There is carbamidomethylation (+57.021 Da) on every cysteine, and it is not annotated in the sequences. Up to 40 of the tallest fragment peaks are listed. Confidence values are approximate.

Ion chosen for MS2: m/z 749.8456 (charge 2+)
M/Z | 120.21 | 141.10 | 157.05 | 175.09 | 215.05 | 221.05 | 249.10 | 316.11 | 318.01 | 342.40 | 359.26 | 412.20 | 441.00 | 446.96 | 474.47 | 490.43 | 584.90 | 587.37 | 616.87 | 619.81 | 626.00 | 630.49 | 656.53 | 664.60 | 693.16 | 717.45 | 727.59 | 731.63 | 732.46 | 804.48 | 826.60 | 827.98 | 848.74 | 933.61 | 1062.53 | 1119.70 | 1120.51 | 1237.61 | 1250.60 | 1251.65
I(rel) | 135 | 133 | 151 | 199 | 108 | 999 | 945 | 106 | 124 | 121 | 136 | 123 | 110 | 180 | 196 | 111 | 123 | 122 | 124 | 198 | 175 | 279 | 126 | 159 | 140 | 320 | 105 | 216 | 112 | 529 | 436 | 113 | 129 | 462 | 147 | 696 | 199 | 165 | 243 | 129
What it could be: {"TFMGEESSGVDALR": "high, 99%"}
Modified residues: none; Share of listed intensity explained: 65%; Cleavages seen: 10 of 13; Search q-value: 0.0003
Annotated peaks:
F immonium: 120.21
y1-H2O: 157.05
y1: 175.09
a2: 221.05
b2: 249.10
y3-NH3: 342.40
y3: 359.26
y4: 474.47
y12++: 626.00
y6: 630.49
y7: 717.45
y8: 804.48
y9: 933.61
y10: 1062.53
y11: 1119.70
y11 M+1: 1120.51
y12: 1250.60
y12 M+1: 1251.65

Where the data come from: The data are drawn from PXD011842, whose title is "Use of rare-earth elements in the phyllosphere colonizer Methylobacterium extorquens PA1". Derived from Methylorubrum extorquens PA1. Sample conditions: strain: PA1; material: bacterial cells. Proteins were digested with trypsin. Spectra were recorded on Orbitrap Fusion using HCD fragmentation. Fragment m/z values are accurate only to about 0.5.